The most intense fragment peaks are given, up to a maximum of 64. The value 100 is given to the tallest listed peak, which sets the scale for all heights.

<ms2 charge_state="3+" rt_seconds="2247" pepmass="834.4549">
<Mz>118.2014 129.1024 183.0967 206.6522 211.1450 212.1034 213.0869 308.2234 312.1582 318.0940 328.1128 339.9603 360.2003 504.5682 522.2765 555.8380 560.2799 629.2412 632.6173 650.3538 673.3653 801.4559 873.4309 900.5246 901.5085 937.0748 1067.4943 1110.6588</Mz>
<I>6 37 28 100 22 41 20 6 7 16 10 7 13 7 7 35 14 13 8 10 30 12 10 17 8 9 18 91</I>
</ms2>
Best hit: SDDPDVKPVNPNIPIVKLAEGQR
Chance of being right: 90%
Could also be: n/a
Modifications: none
Chemical formula: C109H181N31O36
Calculated monoisotopic mass: 2500.3286 Da
Precursor mass error: +5.7 ppm
Intensity explained: 59%
Cleavages seen: 9 of 22
Source protein: DNA-directed RNA polymerase subunit Rpo3 (rpo3, Q8U0E4)
Protein positions: 108-130
Protein's organism: Pyrococcus furiosus
Neutral mass: 2500.343 Da
Residues whose order the peaks leave open: S1-D3, P4-V6, K7-N10, P11-I13, P14-I15, A19-E20, G21-R23
Fragment ions:
| m/z | ion |
|---|---|
| 211.1450 | internal IP |
| 212.1034 | internal NP |
| 213.0869 | internal DP |
| 312.1582 | internal PDV |
| 318.0940 | b3+ |
| 328.1128 | internal DDP |
| 360.2003 | y3+ |
| 555.8380 | y10++ |
| 560.2799 | y5+ |
| 629.2412 | b6+ |
| 673.3653 | y6+ |
| 801.4559 | y7+ |
| 900.5246 | y8+ |
| 1067.4943 | b10+ |
| 1110.6588 | y10+ |

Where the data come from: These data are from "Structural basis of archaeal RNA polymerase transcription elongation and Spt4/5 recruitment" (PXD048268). Sample origin: Pyrococcus furiosus. Recorded for this sample: material: His-tag affinity eluate from cell lysate; genotype: His-tagged rpoD (RNA polymerase subunit D); treatment: pulldown bait: His-tagged RNA polymerase; time: 12 hours growth; medium: half-strength SME with yeast extract, peptone, pyruvate; setting: 95 °C, anaerobic. Digestion protease: trypsin. Spectrometer: Q Exactive HF.